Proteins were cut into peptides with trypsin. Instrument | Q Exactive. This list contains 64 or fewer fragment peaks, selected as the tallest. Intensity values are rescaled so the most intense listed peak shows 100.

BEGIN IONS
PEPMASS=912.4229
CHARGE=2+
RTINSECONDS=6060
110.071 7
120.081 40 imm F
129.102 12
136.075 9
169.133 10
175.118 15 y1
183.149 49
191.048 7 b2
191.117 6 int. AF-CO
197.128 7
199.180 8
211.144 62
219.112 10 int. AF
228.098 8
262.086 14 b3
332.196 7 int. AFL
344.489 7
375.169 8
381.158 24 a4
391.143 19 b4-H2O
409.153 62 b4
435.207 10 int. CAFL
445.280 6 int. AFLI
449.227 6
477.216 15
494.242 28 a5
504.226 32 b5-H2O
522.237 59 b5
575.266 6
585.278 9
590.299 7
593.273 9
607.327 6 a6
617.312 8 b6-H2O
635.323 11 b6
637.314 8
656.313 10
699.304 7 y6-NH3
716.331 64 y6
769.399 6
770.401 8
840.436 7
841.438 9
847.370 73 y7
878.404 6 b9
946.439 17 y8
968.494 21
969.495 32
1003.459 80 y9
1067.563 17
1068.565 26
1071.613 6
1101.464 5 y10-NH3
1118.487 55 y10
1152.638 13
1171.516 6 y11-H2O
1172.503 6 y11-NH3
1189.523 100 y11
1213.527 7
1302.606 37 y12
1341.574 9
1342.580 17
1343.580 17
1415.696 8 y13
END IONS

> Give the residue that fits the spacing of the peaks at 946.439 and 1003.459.
Between the peaks lies a gap of 57.020, matching glycine (G), for which the residue mass is 57.021.

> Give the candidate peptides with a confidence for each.
1) SCAFLIADGVMPSNENR	99%

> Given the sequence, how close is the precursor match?
The error is -1.6 ppm, given a calculated m/z of 912.4244.